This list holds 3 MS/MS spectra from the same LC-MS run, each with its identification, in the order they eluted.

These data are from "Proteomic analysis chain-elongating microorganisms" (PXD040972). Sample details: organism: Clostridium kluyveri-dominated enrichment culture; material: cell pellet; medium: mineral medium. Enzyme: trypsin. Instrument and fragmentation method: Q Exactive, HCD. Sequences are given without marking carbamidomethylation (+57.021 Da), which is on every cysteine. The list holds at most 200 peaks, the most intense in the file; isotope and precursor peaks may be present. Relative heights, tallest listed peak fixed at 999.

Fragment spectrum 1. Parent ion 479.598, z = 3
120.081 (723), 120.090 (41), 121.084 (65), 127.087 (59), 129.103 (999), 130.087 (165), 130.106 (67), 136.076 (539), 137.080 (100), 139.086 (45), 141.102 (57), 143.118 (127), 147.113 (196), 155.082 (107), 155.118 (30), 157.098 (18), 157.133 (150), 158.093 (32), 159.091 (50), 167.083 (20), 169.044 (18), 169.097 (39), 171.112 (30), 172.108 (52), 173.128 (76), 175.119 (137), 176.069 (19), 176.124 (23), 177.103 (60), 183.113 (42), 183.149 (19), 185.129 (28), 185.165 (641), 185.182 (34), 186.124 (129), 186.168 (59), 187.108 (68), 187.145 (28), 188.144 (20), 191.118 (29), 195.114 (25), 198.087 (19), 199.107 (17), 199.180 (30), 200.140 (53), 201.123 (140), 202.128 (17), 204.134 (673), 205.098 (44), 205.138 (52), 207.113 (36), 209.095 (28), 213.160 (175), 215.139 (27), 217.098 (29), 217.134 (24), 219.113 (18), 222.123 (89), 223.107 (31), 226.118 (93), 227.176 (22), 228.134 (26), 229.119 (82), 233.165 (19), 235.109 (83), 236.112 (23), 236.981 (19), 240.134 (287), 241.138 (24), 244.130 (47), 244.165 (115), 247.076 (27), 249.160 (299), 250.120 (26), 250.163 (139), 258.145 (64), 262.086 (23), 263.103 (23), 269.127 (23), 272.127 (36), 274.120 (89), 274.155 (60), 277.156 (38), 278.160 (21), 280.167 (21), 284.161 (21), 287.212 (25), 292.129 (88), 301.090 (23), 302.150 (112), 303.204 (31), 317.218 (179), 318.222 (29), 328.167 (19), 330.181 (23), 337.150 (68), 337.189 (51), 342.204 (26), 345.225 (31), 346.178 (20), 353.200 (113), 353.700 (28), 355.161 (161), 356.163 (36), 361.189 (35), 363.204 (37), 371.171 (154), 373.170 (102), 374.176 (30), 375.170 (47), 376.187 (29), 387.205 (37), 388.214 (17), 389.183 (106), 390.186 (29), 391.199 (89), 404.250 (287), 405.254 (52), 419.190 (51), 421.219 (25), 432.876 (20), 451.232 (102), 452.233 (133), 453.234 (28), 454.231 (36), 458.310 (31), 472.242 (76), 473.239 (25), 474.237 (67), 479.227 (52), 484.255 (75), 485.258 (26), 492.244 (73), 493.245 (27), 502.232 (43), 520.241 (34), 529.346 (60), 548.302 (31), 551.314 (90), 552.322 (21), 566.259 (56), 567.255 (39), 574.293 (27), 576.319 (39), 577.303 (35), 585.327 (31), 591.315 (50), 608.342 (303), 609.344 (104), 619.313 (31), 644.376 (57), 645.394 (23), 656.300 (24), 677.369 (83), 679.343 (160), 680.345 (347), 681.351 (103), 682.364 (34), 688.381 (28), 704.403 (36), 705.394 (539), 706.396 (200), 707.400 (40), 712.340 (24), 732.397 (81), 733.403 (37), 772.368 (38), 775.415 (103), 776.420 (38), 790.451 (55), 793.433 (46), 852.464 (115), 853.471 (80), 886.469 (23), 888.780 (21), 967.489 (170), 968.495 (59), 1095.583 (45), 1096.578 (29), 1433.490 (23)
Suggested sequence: IVEKDFPGFSIGK
Posterior probability: 99%
Ions assigned: 147.113 -> y1 | 204.134 -> y2 | 317.218 -> y3 | 404.250 -> y4 | 551.314 -> y5 | 608.342 -> y6 | 705.394 -> y7 | 353.200 -> y7^2 | 852.464 -> y8 | 967.489 -> y9 | 1095.583 -> y10 | 548.302 -> y10^2 | 213.160 -> b2 | 342.204 -> b3 | 585.327 -> b5 | 732.397 -> b6 | 886.469 -> b8 | 129.103 -> y1-H2O | 130.087 -> y1-NH3 | 186.124 -> y2-H2O | 187.108 -> y2-NH3 | 591.315 -> y6-NH3 | 284.161 -> b5-H2O^2 | 185.165 -> a2 | 704.403 -> a6 | 240.134 -> internal SIG-H2O | 258.145 -> internal SIG | 274.120 -> internal GFS-H2O | 292.129 -> internal GFS | 302.150 -> internal FPG | 355.161 -> internal EKD-H2O | 373.170 -> internal EKD | 389.183 -> internal PGFS | 391.199 -> internal KDF | 472.242 -> internal VEKD | 520.241 -> internal EKDF | 120.081 -> Imm-F | 121.084 -> Imm-F M+1 | 130.106 -> y1-H2O M+1 | 186.168 -> a2 M+1 | 205.138 -> y2 M+1 | 241.138 -> internal SIG-H2O M+1 | 318.222 -> y3 M+1 | 353.700 -> y7^2 M+1 | 356.163 -> internal EKD-H2O M+1 | 374.176 -> internal EKD M+1 | 390.186 -> internal PGFS M+1 | 405.254 -> y4 M+1 | 552.322 -> y5 M+1 | 609.344 -> y6 M+1 | 706.396 -> y7 M+1 | 707.400 -> y7 M+2 | 733.403 -> b6 M+1 | 853.471 -> y8 M+1 | 968.495 -> y9 M+1 | 1096.578 -> y10 M+1

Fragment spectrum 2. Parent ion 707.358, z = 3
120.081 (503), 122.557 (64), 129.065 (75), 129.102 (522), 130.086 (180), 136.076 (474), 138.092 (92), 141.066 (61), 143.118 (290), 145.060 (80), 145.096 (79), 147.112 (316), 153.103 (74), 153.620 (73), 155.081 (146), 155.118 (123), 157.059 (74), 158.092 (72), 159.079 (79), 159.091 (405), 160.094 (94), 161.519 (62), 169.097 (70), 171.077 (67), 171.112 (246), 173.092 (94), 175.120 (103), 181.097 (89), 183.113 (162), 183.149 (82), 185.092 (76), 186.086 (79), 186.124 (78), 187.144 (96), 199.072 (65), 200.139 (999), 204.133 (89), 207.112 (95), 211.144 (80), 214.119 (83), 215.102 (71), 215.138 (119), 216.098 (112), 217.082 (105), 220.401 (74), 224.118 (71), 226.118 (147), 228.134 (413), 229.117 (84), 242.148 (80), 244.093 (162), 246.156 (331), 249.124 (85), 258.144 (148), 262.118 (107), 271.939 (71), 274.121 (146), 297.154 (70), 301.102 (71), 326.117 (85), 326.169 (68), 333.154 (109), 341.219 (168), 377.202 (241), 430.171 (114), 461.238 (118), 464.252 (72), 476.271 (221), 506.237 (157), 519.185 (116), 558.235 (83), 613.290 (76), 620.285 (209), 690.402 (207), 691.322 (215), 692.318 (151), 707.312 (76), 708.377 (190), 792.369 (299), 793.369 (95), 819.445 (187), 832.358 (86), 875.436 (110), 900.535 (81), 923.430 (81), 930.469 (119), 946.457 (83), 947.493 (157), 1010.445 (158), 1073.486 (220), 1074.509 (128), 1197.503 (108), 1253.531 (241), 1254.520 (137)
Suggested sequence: NLICDKDVDVQETLVTEK with an M+1 precursor
Posterior probability: 99%
Ions assigned: 147.112 -> y1 | 377.202 -> y3 | 476.271 -> y4 | 690.402 -> y6 | 819.445 -> y7 | 947.493 -> y8 | 946.457 -> y16^2 | 228.134 -> b2 | 341.219 -> b3 | 1073.486 -> b9 | 129.102 -> y1-H2O | 130.086 -> y1-NH3 | 258.144 -> y2-H2O | 930.469 -> y8-NH3 | 200.139 -> a2 | 519.185 -> internal CDKD

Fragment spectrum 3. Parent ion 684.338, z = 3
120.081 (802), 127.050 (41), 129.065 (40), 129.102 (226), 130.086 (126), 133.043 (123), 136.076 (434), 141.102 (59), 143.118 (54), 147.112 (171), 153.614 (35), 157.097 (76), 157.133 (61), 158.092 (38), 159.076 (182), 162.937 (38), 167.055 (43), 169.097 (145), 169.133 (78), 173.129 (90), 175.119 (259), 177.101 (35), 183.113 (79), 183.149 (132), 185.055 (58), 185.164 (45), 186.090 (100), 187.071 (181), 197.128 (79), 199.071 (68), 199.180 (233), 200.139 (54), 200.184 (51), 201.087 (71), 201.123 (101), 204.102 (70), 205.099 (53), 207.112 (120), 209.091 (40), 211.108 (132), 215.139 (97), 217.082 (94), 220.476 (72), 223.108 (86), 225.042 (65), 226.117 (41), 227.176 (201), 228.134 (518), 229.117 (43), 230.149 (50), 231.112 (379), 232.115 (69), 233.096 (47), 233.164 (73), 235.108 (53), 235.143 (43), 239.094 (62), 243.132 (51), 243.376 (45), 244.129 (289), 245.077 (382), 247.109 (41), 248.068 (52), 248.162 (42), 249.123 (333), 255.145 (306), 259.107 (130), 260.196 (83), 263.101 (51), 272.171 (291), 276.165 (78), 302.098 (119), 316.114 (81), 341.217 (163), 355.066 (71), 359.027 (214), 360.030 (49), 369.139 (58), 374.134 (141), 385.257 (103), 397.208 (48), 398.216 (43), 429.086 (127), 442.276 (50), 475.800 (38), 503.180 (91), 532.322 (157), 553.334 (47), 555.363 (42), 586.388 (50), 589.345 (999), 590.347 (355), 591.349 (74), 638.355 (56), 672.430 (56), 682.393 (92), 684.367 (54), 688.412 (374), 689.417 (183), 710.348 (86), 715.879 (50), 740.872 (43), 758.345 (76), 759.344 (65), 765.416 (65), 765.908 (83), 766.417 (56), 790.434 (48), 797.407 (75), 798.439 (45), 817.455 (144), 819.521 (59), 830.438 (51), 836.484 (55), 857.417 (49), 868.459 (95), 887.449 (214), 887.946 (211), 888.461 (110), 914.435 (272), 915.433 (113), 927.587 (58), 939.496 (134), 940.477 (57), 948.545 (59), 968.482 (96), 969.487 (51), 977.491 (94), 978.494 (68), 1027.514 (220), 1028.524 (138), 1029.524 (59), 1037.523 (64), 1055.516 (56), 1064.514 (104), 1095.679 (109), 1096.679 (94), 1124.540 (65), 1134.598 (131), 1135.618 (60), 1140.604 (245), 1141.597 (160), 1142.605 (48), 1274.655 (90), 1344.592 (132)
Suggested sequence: EFDEVRPISCEVGFLPR with an M+1 precursor
Posterior probability: 99%
Ions assigned: 175.119 -> y1 | 272.171 -> y2 | 385.257 -> y3 | 532.322 -> y4 | 589.345 -> y5 | 688.412 -> y6 | 817.455 -> y7 | 977.491 -> y8 | 1064.514 -> y9 | 1274.655 -> y11 | 715.879 -> y12^2 | 765.416 -> y13^2 | 887.449 -> y15^2 | 158.092 -> y1-NH3 | 255.145 -> y2-NH3 | 259.107 -> b2-H2O | 374.134 -> b3-H2O | 503.180 -> b4-H2O | 758.345 -> b6-H2O | 968.482 -> b8-H2O | 1055.516 -> b9-H2O | 1344.592 -> b11-H2O | 249.123 -> a2 | 120.081 -> Imm-F | 133.043 -> Imm-C(cam) | 590.347 -> y5 M+1 | 591.349 -> y5 M+2 | 689.417 -> y6 M+1 | 759.344 -> b6-H2O M+1 | 887.946 -> y15^2 M+1 | 969.487 -> b8-H2O M+1 | 978.494 -> y8 M+1